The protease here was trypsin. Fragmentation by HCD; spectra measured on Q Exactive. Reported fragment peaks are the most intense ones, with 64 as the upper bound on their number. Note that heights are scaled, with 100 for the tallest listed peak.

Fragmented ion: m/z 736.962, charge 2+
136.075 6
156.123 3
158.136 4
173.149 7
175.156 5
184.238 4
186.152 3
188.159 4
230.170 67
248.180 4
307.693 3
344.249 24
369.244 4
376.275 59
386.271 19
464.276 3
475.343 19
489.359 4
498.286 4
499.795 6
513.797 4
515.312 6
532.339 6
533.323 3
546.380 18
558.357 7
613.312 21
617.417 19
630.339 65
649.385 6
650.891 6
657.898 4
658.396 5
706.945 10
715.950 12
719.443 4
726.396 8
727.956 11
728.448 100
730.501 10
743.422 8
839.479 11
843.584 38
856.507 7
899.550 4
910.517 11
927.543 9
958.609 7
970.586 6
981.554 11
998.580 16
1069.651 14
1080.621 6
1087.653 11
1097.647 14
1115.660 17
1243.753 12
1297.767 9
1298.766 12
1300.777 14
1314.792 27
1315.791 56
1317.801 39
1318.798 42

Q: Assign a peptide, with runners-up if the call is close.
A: (+229.16)-REDLLAAVK(+229.16)
Confidence in the match: secure, 99%

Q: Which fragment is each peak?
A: 230.170 (tag ion), 376.275 (y1), 386.271 (b1), 464.276 (b6^2), 475.343 (y2), 498.286 (b2-17), 499.795 (b7^2), 515.312 (b2), 546.380 (y3), 613.312 (b3-17), 617.417 (y4), 630.339 (b3), 726.396 (b4-17), 727.956 (precursor-18^2), 728.448 (precursor-17^2), 730.501 (y5), 743.422 (b4), 839.479 (b5-17), 843.584 (y6), 856.507 (b5), 899.550 (a6), 910.517 (b6-17), 927.543 (b6), 958.609 (y7), 970.586 (a7), 981.554 (b7-17), 998.580 (b7), 1069.651 (y8-18), 1080.621 (b8-17), 1087.653 (y8), 1097.647 (b8)

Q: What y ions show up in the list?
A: y1, y2, y3, y4, y5, y6, y7 and y8.